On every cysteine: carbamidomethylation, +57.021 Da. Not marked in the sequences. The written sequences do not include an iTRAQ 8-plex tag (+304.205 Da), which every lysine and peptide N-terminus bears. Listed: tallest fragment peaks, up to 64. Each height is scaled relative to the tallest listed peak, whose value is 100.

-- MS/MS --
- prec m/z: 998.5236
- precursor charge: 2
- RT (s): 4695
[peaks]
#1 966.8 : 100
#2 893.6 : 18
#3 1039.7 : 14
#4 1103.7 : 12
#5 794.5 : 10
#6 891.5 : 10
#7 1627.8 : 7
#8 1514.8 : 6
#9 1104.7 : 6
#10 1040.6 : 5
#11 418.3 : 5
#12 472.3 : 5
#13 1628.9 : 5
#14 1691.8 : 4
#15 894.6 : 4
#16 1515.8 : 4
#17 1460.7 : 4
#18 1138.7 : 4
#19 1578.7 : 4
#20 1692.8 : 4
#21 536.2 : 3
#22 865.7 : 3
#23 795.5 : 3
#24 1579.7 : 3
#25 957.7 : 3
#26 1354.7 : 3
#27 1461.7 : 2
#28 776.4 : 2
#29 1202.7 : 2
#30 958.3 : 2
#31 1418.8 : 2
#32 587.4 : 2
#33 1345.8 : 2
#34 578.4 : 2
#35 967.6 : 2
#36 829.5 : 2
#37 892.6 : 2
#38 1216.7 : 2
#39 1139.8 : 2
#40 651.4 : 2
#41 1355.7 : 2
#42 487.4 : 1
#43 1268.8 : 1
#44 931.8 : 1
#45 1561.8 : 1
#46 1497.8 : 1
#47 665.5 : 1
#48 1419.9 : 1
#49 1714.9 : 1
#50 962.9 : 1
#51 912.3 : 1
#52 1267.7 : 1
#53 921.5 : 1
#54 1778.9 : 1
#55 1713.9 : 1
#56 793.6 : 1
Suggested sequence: LCSEVPILEDTLM[Oxidation]R [99%]
Precursor mass error: +0.1 ppm; Matched intensity: 24%; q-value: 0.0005; Residues whose order the peaks leave open: C2-E4, V5-L8, T11-R14
Assigned peaks:
- 536.2: y4
- 651.4: y5
- 776.4: b4-H2O
- 794.5: b4
- 795.5: b4 isotope
- 865.7: a5
- 893.6: b5 or y7
- 1103.7: y9 or b7
- 1202.7: y10
- 1216.7: b8
- 1345.8: b9
- 1460.7: b10
- 1461.7: b10 isotope
- 1578.7: y13
- 1579.7: y13 isotope

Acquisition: The sample was sourced from Rattus rattus. The proteins underwent trypsin digestion. Fragmentation by CID; spectra measured on LTQ Orbitrap Velos. Fragment masses are of low resolution, good to about 0.5 m/z.